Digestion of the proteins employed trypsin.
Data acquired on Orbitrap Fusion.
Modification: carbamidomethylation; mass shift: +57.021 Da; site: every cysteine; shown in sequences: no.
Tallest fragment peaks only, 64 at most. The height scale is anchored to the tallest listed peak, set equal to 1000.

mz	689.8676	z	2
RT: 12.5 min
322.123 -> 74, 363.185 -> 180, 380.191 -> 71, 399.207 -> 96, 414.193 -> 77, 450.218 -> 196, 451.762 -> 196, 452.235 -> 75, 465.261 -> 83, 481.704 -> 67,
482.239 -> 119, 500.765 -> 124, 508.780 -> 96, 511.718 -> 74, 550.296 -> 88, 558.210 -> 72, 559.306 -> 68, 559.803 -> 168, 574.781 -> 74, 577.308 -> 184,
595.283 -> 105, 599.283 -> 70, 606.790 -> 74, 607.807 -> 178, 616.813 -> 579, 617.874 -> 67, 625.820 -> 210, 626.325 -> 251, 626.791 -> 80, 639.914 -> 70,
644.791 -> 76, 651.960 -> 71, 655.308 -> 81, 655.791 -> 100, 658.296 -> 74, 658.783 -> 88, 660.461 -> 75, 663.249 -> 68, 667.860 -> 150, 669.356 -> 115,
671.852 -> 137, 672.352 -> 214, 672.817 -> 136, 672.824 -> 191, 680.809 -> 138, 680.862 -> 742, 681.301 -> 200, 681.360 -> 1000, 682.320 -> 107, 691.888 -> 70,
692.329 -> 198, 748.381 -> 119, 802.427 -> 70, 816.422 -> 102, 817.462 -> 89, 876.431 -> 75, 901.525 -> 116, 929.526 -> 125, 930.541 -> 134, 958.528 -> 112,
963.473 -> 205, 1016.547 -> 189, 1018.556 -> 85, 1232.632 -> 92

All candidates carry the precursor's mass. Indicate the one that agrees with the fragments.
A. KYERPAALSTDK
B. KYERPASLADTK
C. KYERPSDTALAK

Answer: A
The matched b and y ions number 14 for A, 9 for B and 7 for C.

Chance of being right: 99%
Peaks accounted for:
m/z 363.19: y3
m/z 450.22: y4
m/z 465.26: b8++
m/z 508.78: b9++
m/z 550.30: b10-H2O++
m/z 559.31: b10++
m/z 577.31: b4
m/z 607.81: b11-H2O++
m/z 616.81: b11++
m/z 625.82: y11++
m/z 626.33: y11++ M+1
m/z 680.86: precursor-H2O++
m/z 681.36: precursor-NH3++
m/z 802.43: y8
m/z 816.42: b7
m/z 901.53: a8
m/z 929.53: b8
m/z 958.53: y9
m/z 1016.55: b9
m/z 1232.63: b11